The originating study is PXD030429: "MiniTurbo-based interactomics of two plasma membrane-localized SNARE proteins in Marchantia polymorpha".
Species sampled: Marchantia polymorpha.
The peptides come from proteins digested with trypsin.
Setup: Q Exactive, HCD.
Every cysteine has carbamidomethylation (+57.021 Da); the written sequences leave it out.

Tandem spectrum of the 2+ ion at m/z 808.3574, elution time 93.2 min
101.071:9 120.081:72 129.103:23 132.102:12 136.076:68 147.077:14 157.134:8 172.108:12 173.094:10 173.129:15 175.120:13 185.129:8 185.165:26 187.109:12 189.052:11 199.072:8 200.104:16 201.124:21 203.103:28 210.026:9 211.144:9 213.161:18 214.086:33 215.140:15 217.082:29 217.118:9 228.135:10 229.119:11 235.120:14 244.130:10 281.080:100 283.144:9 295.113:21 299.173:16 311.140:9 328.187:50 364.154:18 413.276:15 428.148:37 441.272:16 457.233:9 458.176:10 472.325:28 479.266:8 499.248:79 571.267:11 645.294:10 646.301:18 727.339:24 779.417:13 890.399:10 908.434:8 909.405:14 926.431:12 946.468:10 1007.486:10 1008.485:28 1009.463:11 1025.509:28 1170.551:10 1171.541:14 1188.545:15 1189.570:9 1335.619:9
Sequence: QAVPHETYVYFM[+15.9949]D
Estimated confidence: 99%
Not ruled out: none in contention
Mods: oxidation on M12 | Formula: C74H102N16O23S | Explained intensity: 45% | Cleavages seen: 6 of 12 | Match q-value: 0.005 | Precursor neutral mass: 1614.700 Da | Peptide ends: one end was not made by the enzyme | Stretches of unproven order: Q1-A2, P4-Y8, M12-D13
Peak identities: [(101.071, "a(1)+"), (120.081, "Imm-F"), (136.076, "Imm-Y"), (172.108, "a(2)+"), (200.104, "b(2)+"), (217.082, "y(2)-CH4SO+"), (281.080, "y(2)+"), (299.173, "b(3)+"), (428.148, "y(3)+"), (458.176, "int(YFM[+15.9949])"), (645.294, "b(6)-NH3+"), (727.339, "int(PHETYV)"), (890.399, "y(7)-CH4SO+"), (908.434, "b(8)-H2O+"), (909.405, "b(8)-NH3+"), (926.431, "b(8)+"), (1007.486, "b(9)-H2O+"), (1008.485, "b(9)-NH3+"), (1025.509, "b(9)+"), (1170.551, "b(10)-H2O+"), (1171.541, "b(10)-NH3+"), (1188.545, "b(10)+"), (1335.619, "b(11)+")]